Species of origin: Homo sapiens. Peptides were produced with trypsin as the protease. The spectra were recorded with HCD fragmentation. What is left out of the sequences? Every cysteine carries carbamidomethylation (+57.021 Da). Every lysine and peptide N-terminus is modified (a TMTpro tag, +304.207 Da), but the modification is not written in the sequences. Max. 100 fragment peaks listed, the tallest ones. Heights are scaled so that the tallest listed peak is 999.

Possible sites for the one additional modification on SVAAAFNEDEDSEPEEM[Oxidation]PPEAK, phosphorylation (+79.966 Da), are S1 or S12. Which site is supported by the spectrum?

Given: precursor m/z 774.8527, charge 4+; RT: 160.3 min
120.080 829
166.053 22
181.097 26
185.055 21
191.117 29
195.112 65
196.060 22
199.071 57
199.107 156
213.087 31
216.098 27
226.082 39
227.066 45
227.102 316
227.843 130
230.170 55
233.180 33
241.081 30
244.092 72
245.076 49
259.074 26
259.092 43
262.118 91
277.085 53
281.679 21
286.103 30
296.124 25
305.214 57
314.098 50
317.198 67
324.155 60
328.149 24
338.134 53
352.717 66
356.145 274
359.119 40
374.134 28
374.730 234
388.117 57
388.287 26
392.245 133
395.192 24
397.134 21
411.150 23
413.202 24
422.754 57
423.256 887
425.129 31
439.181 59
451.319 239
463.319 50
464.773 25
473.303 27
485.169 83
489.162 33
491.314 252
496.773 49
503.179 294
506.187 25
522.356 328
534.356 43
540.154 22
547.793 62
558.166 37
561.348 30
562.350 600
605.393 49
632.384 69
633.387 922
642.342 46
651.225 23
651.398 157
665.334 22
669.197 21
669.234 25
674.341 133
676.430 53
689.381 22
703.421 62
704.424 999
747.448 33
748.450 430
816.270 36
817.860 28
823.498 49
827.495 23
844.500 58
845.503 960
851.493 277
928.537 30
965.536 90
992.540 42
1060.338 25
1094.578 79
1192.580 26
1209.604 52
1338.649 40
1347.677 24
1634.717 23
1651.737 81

b3 at 562.350, b5 at 704.424 and b6 at 851.493 can be explained by S12 but not by S1. Site = S12; peptide = SVAAAFNEDEDS[Phospho]EPEEM[Oxidation]PPEAK.

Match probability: 0.99
Identified fragments:
120.080,imm. F
195.112,int PP
199.107,int EP-CO
216.098,int NE-CO
226.082,int NE-H2O
227.066,int ED-H2O
227.102,int EP
241.081,int EE-H2O
244.092,int NE
245.076,int ED
259.074,int EM[Oxidation]-H2O
259.092,int EE
262.118,int FN
277.085,int EM[Oxidation]
305.214,whole tag
317.198,y3-H2O 2+
324.155,int PPE
338.134,int EPE-H2O
356.145,int EPE
359.119,int NED
374.134,int EM[Oxidation]P
374.730,y4 2+
392.245,b1
395.192,int PPEA
423.256,y5 2+
451.319,y1
463.319,a2
464.773,y6-CH4SO 2+
473.303,b2-H2O
491.314,b2
496.773,y6 2+
503.179,int PEEM[Oxidation]
506.187,int FNED
522.356,y2
534.356,a3
562.350,b3
605.393,a4
633.387,b4
642.342,y9-CH4SO 2+
651.398,y3
665.334,y9-H2O 2+
674.341,y9 2+
676.430,a5
704.424,b5
748.450,y4
823.498,a6
827.495,y5-H2O
845.503,y5
851.493,b6
928.537,y6-CH4SO
965.536,b7
992.540,y6
1094.578,b8
1192.580,b9-NH3
1209.604,b9
1338.649,b10
1347.677,y9
1651.737,b13-H3PO4